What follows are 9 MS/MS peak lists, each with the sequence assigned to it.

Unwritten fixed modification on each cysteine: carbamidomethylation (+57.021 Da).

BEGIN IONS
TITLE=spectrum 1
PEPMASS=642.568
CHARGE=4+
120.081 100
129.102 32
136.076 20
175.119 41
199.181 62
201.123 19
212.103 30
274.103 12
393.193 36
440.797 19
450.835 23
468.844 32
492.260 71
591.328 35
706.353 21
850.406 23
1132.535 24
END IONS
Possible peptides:
1) LISGEFIGALAM(+15.99)SEPNAGSDVVSMR	90%
Molecular formula: C109H179N29O38S2
Intensity explained: 79%
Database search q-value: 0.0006
Source protein: Isovaleryl-CoA dehydrogenase, mitochondrial (Ivd, P12007)
Ion assignments: y1 at 175.119; y3 at 393.193; y4 at 492.260; y5 at 591.328; y6 at 706.353; y8 at 850.406; y11 at 1132.535; a2 at 199.181; internal IS at 201.123; internal PN at 212.103; internal SGE at 274.103; imm. F at 120.081

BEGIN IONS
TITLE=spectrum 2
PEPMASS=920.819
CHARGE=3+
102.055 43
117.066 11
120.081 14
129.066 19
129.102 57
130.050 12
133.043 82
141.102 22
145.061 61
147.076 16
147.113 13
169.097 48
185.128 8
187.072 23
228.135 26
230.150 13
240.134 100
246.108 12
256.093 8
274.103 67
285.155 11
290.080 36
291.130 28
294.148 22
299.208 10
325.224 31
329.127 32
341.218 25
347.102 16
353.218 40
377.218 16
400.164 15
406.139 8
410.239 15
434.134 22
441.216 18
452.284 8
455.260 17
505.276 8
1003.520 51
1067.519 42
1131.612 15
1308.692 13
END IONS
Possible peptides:
1) SGECPAAIVGGINLLLKPNTSVQFM(+15.99)K	90%
Molecular formula: C121H202N32O37S2
Intensity explained: 75%
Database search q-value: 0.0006
Source protein: Fatty acid synthase (Fasn, P12785)
Ion assignments: y1 at 147.113; y2 at 294.148; y3 at 441.216; y9 at 1067.519; y11 at 1308.692; b2 at 145.061; b3 at 274.103; b4 at 434.134; y1-H2O at 129.102; y2-CH4SO at 230.150; y3-CH4SO at 377.218; y4-CH4SO at 505.276; y9-CH4SO at 1003.520; y10-CH4SO at 1131.612; b3-H2O at 256.093; a2 at 117.066; a3 at 246.108; a4 at 406.139; internal GGI at 228.135; internal PAA at 240.134; internal GIN at 285.155; internal CPA at 329.127; internal INL at 341.218; internal GEC at 347.102; internal PAAI at 353.218; internal CPAA at 400.164; internal PAAIV at 452.284; imm. E at 102.055; imm. F at 120.081; imm. C(cam) at 133.043

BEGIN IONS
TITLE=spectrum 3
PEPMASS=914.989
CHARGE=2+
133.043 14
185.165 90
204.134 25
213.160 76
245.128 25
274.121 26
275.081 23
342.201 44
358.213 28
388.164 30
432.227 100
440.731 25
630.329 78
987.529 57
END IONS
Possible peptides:
1) LVELCNLPFLPTPMGK	90%
Molecular formula: C84H137N19O22S2
Intensity explained: 96%
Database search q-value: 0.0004
Source protein: 2-hydroxyacyl-CoA lyase 1 (Hacl1, Q8CHM7)
Ion assignments: y2 at 204.134; y4 at 432.227; y6 at 630.329; y9 at 987.529; b2 at 213.160; b3 at 342.201; a2 at 185.165; internal PF at 245.128; internal LC at 274.121; internal CN at 275.081; internal LPF at 358.213; internal LCN at 388.164; imm. C(cam) at 133.043

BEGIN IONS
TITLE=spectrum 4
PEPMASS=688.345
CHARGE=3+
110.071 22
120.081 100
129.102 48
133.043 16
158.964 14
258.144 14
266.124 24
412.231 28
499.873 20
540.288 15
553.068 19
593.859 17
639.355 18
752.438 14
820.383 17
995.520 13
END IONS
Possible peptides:
1) KTETVCTFTDGALVQHQK	90%
Molecular formula: C88H143N25O30S
Intensity explained: 83%
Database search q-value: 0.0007
Source protein: Fatty acid-binding protein 5 (Fabp5, P55053)
Ion assignments: y3 at 412.231; y4 at 540.288; y5 at 639.355; y6 at 752.438; y9 at 995.520; b7 at 820.383; y1-H2O at 129.102; y2-NH3 at 258.144; internal QH at 266.124; imm. H at 110.071; imm. F at 120.081; imm. C(cam) at 133.043

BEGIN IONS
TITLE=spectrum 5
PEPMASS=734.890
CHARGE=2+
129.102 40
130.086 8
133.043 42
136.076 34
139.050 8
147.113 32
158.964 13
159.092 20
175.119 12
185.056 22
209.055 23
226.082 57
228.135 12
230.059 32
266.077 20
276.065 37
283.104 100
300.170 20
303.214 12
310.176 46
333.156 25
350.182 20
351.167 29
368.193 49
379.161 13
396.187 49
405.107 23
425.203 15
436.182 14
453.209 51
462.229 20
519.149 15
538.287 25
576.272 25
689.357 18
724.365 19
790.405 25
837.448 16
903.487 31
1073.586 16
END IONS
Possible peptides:
1) (-17.03)-QNGIGILTLNNSNK	99%
Molecular formula: C62H105N19O22
Intensity explained: 55%
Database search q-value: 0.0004
Source protein: Ethylmalonyl-CoA decarboxylase (Echdc1, Q6AYG5)
Ion assignments: y1 at 147.113; y4 at 462.229; y5 at 576.272; y6 at 689.357; y7 at 790.405; y8 at 903.487; y10 at 1073.586; b2 at 226.082; b3 at 283.104; b4 at 396.187; b5 at 453.209; y1-H2O at 129.102; y1-NH3 at 130.086; b2-NH3 at 209.055; b3-NH3 at 266.077; b4-NH3 at 379.161; b5-NH3 at 436.182; a4 at 368.193; internal LN at 228.135

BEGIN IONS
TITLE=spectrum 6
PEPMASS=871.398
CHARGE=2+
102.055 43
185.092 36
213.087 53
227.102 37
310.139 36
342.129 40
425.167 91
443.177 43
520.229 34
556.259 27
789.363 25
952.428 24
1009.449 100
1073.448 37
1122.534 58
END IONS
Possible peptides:
1) DPETLLGYSM(+15.99)VGCQR	90%
Molecular formula: C72H116N20O26S2
Intensity explained: 95%
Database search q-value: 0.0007
Source protein: Fatty acid synthase (Fasn, P12785)
Ion assignments: y4 at 520.229; y9 at 1073.448; b2 at 213.087; b3 at 342.129; b4 at 443.177; b5 at 556.259; y7-CH4SO at 789.363; y8-CH4SO at 952.428; y9-CH4SO at 1009.449; y10-CH4SO at 1122.534; b4-H2O at 425.167; a2 at 185.092; internal PE at 227.102; imm. E at 102.055

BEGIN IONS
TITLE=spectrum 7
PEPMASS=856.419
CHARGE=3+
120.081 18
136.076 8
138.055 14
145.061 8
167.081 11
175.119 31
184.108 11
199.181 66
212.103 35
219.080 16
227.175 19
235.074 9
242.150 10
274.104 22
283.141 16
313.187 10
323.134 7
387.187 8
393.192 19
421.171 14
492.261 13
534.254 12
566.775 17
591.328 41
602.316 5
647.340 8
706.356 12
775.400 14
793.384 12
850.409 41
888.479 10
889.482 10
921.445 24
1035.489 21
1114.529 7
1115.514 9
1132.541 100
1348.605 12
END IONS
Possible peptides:
1) LISGEFIGALAM(+15.99)SEPNAGSDVVSMR	99%
Molecular formula: C109H179N29O38S2
Intensity explained: 90%
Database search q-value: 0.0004
Source protein: Isovaleryl-CoA dehydrogenase, mitochondrial (Ivd, P12007)
Ion assignments: y1 at 175.119; y3 at 393.192; y4 at 492.261; y5 at 591.328; y6 at 706.356; y7 at 793.384; y8 at 850.409; y9 at 921.445; y10 at 1035.489; y11 at 1132.541; y11++ at 566.775; y13 at 1348.605; b2 at 227.175; b6 at 647.340; b9 at 888.479; y11-H2O at 1114.529; y11-NH3 at 1115.514; a2 at 199.181; internal SG at 145.061; internal PN-CO at 184.108; internal PN at 212.103; internal AM(+15.99) at 219.080; internal M(+15.99)S at 235.074; internal IGA at 242.150; internal SGE at 274.104; internal PNA at 283.141; internal GALA at 313.187; internal ISGE at 387.187; internal SGEF at 421.171; imm. F at 120.081; b9 isotope at 889.482

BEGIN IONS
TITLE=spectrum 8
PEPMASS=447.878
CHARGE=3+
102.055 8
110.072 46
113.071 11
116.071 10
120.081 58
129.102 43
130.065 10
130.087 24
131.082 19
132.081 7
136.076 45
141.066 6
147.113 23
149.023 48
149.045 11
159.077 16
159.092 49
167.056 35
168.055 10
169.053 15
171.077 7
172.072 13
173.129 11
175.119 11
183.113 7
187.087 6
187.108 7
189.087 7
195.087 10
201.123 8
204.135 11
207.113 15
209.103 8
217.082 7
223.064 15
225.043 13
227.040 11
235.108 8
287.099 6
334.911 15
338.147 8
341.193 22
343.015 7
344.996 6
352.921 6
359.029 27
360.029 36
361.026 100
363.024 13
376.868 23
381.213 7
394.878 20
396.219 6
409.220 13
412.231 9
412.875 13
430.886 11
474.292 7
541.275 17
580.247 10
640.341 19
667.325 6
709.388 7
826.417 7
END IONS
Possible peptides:
1) ASNGDAWVEAHGK	99%
Molecular formula: C57H84N18O20
Intensity explained: 31%
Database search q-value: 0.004
Source protein: Stress-70 protein, mitochondrial (Hspa9, P48721)
Ion assignments: y1 at 147.113; y2 at 204.135; y3 at 341.193; y4 at 412.231; y5 at 541.275; y6 at 640.341; y7 at 826.417; b2 at 159.077; y1-H2O at 129.102; y1-NH3 at 130.087; y2-NH3 at 187.108; b2-H2O at 141.066; a2 at 131.082; internal NGD at 287.099; internal EAH at 338.147; imm. E at 102.055; imm. H at 110.072; imm. W at 159.092

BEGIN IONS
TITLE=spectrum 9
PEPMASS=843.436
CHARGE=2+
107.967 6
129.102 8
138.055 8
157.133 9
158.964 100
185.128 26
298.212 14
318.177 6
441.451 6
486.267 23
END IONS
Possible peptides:
1) ALLVTASQCQQPAGNK	90%
Molecular formula: C70H120N22O24S
Intensity explained: 42%
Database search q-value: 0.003
Source protein: Adenylyl cyclase-associated protein 1 (Cap1, Q08163)
Ion assignments: y3 at 318.177; y5 at 486.267; b2 at 185.128; b3 at 298.212; y1-H2O at 129.102; a2 at 157.133

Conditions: Species sampled: Rattus norvegicus. The proteins were cleaved with trypsin.